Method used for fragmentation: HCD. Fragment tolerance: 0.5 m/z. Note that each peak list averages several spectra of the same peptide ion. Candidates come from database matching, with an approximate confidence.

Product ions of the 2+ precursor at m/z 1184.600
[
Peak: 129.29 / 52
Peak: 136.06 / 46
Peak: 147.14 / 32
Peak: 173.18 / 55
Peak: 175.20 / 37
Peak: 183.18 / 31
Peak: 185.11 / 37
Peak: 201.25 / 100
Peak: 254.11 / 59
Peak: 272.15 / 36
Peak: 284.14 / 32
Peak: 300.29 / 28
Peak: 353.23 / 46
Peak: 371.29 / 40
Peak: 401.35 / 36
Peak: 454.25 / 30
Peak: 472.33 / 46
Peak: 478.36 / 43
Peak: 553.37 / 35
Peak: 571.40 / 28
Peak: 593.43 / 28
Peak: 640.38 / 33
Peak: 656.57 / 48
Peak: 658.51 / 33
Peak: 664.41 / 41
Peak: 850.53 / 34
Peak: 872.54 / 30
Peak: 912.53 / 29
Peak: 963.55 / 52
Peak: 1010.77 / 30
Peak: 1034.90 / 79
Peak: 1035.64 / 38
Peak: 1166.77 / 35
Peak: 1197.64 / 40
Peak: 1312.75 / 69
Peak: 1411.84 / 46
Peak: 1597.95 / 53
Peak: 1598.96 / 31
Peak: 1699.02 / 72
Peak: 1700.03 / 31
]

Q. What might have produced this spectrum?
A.
* TVVPSSVTGEVDYALADADLAFK - very strong

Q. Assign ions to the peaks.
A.
y1+ 147.14
y4+ 478.36
y5+ 593.43
y6+ 664.41
y8+ 850.53
y9+ 963.55
y11+ 1197.64
y12+ 1312.75
y13+ 1411.84
y15+ 1597.95
y16+ 1699.02
b2+ 201.25
b3+ 300.29
b6+ 571.40
y1-H2O+ 129.29
b2-H2O+ 183.18
b6-H2O+ 553.37
a2+ 173.18
a3+ 272.15
y10+ or y20++ 1034.90
imm Y 136.06
y15+ iso1 1598.96
y16+ iso1 1700.03

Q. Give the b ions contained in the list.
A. b2, b3 and b6.

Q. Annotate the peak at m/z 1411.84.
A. That's y13+ at m/z 1411.84, in other words the last 13 residues (VDYALADADLAFK), charge 1+.

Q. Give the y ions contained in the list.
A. y1, y4, y5, y6, y8, y9, y11, y12, y13, y15 and y16.

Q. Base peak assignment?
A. The peak at m/z 201.25 comes from b2+, that is, the first 2 residues (TV), charge 1+.